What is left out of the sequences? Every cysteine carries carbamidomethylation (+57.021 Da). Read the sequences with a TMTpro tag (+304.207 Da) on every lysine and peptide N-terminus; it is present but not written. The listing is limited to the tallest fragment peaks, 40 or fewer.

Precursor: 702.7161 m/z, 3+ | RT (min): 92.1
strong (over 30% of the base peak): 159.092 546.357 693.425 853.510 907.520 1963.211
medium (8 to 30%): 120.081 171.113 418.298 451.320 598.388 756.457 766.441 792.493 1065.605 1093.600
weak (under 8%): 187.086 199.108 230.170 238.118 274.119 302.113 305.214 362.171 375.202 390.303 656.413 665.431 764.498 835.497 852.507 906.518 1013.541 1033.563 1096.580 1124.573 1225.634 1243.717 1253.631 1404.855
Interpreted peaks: 451.320: y1 +K | 598.388: y2 +F | 756.457: y4 +TG | 853.510: y5 +P | 1013.541: y6 +C | 418.298: b1 +I | 546.357: b2 +Q | 693.425: b3 +F | 792.493: b4 +V | 907.520: b5 +D | 1093.600: b6 +W | 1253.631: b7 +C | 835.497: y5-H2O | 390.303: a1 | 665.431: a3 | 764.498: a4 | 1065.605: a6 | 1225.634: a7 | 171.113: internal PT-CO | 199.108: internal PT | 274.119: internal DW-CO | 302.113: internal DW | 362.171: internal FVD | 375.202: internal QFV | 120.081: imm F | 159.092: imm W | 305.214: tag ion
Suggested sequence: IQFVDWCPTGFK [confident]
Elemental formula: C87[13C]14H150N18[15N]4O24S; Matched intensity: 85%; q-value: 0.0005; Precursor neutral mass: 2105.126 Da

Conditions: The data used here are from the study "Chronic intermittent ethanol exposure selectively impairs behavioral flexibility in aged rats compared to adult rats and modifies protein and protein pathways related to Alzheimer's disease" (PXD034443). The analysed material came from Rattus norvegicus. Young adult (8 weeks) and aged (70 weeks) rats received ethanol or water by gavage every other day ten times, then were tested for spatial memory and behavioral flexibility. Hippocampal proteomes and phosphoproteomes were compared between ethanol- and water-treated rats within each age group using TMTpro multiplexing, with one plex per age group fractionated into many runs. Sample conditions: material: hippocampus; time: aged (70 weeks old at start); tmt mix: ethanol gavage and water gavage rats; fraction: 5. Protein digestion was performed with trypsin. Instrument for these spectra: Q Exactive HF.